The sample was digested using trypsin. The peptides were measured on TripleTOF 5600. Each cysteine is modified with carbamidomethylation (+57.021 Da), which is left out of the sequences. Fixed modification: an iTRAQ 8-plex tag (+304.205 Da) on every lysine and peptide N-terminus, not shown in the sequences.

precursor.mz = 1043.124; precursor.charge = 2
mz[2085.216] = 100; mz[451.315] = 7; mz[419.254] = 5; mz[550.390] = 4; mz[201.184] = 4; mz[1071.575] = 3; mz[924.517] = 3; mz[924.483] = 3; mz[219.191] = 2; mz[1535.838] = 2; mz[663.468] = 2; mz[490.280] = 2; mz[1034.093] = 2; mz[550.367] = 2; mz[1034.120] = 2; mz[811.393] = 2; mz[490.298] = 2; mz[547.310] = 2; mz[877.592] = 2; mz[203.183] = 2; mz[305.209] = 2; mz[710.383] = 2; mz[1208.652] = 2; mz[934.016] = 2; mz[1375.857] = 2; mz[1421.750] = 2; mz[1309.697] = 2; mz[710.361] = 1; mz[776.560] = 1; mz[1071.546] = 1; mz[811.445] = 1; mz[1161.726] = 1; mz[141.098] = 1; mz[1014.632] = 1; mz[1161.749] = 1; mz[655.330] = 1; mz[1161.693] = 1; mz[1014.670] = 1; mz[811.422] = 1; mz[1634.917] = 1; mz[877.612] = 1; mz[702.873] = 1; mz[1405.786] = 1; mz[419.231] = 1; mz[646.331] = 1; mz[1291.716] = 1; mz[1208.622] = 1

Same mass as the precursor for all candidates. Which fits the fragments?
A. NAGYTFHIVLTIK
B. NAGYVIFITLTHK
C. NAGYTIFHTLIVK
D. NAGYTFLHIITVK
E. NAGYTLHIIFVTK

Candidate C: NAGYTIFHTLIVK. The b and y ions that match come to 10 for A, 7 for B, 19 for C, 14 for D and 10 for E.

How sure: 0.99
Explained peaks: [(305.209, "whole tag"), (419.254, "b1"), (451.315, "y1"), (490.298, "b2"), (547.310, "b3"), (550.390, "y2"), (646.331, "b9-H2O 2+"), (663.468, "y3"), (702.873, "b10-H2O 2+"), (710.383, "b4"), (776.560, "y4"), (811.422, "b5"), (877.592, "y5"), (924.517, "b6"), (1014.670, "y6"), (1034.120, "precursor-H2O 2+"), (1071.575, "b7"), (1161.726, "y7"), (1208.622, "b8"), (1309.697, "b9"), (1375.857, "y9"), (1535.838, "b11"), (1634.917, "b12"), (2085.216, "precursor")]